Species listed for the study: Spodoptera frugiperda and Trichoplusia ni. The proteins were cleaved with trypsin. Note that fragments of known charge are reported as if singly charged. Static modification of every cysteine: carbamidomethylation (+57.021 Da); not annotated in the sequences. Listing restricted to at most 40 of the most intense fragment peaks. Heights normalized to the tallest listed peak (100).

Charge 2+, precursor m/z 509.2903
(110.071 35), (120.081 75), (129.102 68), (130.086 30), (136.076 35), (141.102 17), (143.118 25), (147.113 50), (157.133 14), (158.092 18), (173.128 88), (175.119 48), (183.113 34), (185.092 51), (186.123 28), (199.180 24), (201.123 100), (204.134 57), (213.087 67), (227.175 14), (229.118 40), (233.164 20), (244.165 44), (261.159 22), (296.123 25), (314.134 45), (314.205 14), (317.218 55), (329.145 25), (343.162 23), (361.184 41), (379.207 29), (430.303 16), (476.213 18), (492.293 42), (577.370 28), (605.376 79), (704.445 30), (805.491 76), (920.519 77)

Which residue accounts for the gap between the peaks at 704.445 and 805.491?
The difference is 101.046, which corresponds to threonine (T), residue mass 101.048.

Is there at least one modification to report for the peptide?
No modification to report.

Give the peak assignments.
imm(F): 120.081
y(1)-NH3: 158.092
internal TV-CO: 173.128
y(1): 175.119
internal TV-H2O: 183.113
a(2): 185.092
internal LL-CO: 199.180
internal TV: 201.123
b(2): 213.087
internal LL: 227.175
b(3)-H2O: 296.123
b(3): 314.134
internal TVL: 314.205
y(3): 379.207
y(4): 492.293
y(5): 605.376
y(6): 704.445
y(7): 805.491
y(8): 920.519

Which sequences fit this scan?
PDTVLLGFR
Conf.: 0.99
Competing matches: none